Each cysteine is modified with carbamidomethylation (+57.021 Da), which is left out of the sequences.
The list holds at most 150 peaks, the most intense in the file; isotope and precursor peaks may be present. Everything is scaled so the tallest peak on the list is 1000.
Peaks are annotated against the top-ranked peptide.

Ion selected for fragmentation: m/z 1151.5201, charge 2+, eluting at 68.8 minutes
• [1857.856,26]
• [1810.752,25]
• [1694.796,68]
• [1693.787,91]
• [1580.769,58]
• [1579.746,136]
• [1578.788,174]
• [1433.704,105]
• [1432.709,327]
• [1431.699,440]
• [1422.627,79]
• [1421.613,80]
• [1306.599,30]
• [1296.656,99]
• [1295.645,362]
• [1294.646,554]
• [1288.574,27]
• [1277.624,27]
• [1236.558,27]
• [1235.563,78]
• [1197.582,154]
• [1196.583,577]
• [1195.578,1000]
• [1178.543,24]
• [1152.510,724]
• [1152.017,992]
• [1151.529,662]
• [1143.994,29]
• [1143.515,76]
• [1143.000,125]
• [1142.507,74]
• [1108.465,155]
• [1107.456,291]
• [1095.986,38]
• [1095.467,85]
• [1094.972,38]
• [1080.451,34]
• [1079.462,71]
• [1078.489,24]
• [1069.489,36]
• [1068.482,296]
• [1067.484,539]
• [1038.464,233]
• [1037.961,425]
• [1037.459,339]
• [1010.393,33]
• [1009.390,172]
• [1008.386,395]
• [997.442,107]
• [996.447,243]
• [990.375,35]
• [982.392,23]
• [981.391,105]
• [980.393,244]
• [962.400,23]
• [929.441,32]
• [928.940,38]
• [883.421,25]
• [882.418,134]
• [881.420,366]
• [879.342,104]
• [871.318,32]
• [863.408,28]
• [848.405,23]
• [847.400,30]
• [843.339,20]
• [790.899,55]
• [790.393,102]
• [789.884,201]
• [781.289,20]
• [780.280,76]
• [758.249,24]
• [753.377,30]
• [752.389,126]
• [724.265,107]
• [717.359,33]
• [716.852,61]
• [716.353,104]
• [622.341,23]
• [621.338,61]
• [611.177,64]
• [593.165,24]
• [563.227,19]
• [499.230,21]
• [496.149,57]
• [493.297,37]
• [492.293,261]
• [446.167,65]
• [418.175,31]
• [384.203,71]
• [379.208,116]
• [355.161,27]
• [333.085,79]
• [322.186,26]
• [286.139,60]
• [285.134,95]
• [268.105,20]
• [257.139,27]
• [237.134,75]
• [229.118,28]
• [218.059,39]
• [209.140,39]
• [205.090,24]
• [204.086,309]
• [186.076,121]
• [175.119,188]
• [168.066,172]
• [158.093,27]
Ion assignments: 175.119 [y1 +R] | 322.186 [y2 +F] | 379.208 [y3 +G] | 492.293 [y4 +L] | 621.338 [y5 +E] | 752.389 [y6 +M] | 881.420 [y7 +E] | 996.447 [y8 +D] | 1067.484 [y9 +A] | 1195.578 [y10 +K] | 1294.646 [y11 +V] | 1431.699 [y12 +H] | 716.353 [y12++] | 1578.788 [y13 +F] | 789.884 [y13++] | 1693.787 [y14 +D] | 847.400 [y14++] | 928.940 [y15++ +Y] | 1037.459 [y17++ +GC] | 1094.972 [y18++ +D] | 229.118 [b2 +ID] | 446.167 [b4 +GC] | 724.265 [b6 +YD] | 871.318 [b7 +F] | 1008.386 [b8 +H] | 1107.456 [b9 +V] | 1235.563 [b10 +K] | 1306.599 [b11 +A] | 1421.613 [b12 +D] | 1810.752 [b15 +EME] | 962.400 [b16++ +L] | 158.093 [y1-NH3] | 863.408 [y7-H2O] | 1178.543 [y10-NH3] | 1277.624 [y11-NH3] | 990.375 [b8-H2O] | 1288.574 [b11-H2O] | 418.175 [a4] | 843.339 [a7] | 980.393 [a8] | 1079.462 [a9] | 1142.507 [parent-H2O++] | 1143.000 [parent-NH3++] | 209.140 [internal HV-CO] | 218.059 [internal GC] | 237.134 [internal HV] | 257.139 [internal FH-CO] | 285.134 [internal FH] | 333.085 [internal DGC] | 384.203 [internal FHV] | 496.149 [internal DGCY] | 499.230 [internal DFHV] | 563.227 [internal YDFH] | 493.297 [y4 isotope] | 622.341 [y5 isotope] | 716.852 [y12++ isotope] | 717.359 [y12++ 2nd isotope] | 790.393 [y13++ isotope] | 790.899 [y13++ 2nd isotope] | 882.418 [y7 isotope] | 883.421 [y7 2nd isotope] | 929.441 [y15++ isotope] | 981.391 [a8 isotope] | 982.392 [a8 2nd isotope] | 997.442 [y8 isotope] | 1009.390 [b8 isotope] | 1010.393 [b8 2nd isotope] | 1037.961 [y17++ isotope] | 1038.464 [y17++ 2nd isotope] | 1068.482 [y9 isotope] | 1069.489 [y9 2nd isotope] | 1095.467 [y18++ isotope] | 1108.465 [b9 isotope] | 1196.583 [y10 isotope] | 1197.582 [y10 2nd isotope] | 1236.558 [b10 isotope] | 1295.645 [y11 isotope] | 1296.656 [y11 2nd isotope] | 1422.627 [b12 isotope] | 1432.709 [y12 isotope] | 1433.704 [y12 2nd isotope] | 1694.796 [y14 isotope]
Top hit: IDGCYDFHVKADEMELGFR
Match confidence: near certain, 99%
Formula: C101H148N26O32S2; Monoisotopic mass: 2301.0194 Da; Precursor mass error: +2.7 ppm; Bonds covered: 17 of 18; Protein match: Alpha-2-macroglobulin (DPMN_107739, A0A9D4K7I7); Residues: 317-335; Order taken from the database: G3-C4

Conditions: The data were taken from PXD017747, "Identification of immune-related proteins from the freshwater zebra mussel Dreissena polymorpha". Sample origin: Dreissena polymorpha. The study looks for immune proteins of the zebra mussel Dreissena polymorpha by exposing pooled hemolymph ex vivo for 4 h to the protozoan Cryptosporidium parvum or to RNA poly I:C (a virus mimic), against unexposed controls. Hemocytes and plasma were analysed separately by label-free shotgun proteomics, with five replicates per condition and compartment. Digestion protease: trypsin. The peptides were measured on Q Exactive HF.